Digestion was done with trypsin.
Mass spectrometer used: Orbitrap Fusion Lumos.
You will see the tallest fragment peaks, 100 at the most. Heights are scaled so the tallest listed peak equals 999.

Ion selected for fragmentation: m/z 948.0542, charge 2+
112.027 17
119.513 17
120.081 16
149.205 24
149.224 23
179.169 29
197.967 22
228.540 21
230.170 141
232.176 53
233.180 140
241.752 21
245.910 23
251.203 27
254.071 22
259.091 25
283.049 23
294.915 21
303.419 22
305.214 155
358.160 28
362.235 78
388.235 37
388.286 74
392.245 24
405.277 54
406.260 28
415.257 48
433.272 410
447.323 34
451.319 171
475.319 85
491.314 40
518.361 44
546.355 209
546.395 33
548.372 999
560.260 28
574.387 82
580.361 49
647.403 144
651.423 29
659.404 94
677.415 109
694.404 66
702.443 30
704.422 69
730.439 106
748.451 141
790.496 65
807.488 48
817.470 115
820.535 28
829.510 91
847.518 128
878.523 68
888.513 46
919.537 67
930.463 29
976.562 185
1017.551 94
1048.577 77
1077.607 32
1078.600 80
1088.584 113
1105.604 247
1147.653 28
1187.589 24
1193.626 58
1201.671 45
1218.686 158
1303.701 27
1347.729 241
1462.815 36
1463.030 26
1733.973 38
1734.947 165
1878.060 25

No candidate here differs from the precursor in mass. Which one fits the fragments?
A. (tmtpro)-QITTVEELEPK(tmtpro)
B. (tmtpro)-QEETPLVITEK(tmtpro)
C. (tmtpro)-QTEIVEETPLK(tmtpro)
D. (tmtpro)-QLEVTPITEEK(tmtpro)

A ((tmtpro)-QITTVEELEPK(tmtpro)). How many b and y ions does each candidate match? 17 for A, 4 for B, 3 for C and 5 for D.

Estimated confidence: 0.99
Annotation: y2 548.372, b1 433.272, b7 1105.604, b9 1347.729, b2 546.355, b6 976.562, y1 451.319, b8 1218.686, cleaved tag 305.214, b3 647.403, b4 748.451, b5 847.518, b7-NH3 1088.584, y3 677.415, b4-H2O 730.439, y3-H2O 659.404, b5-H2O 829.510, y6 1048.577, y5 919.537, y4 790.496, a1 405.277, internal-ITTV 415.257, a2 518.361, y10 1462.815, a7 1077.607, y7 1147.653, internal-VEE 358.160, internal-EE 259.091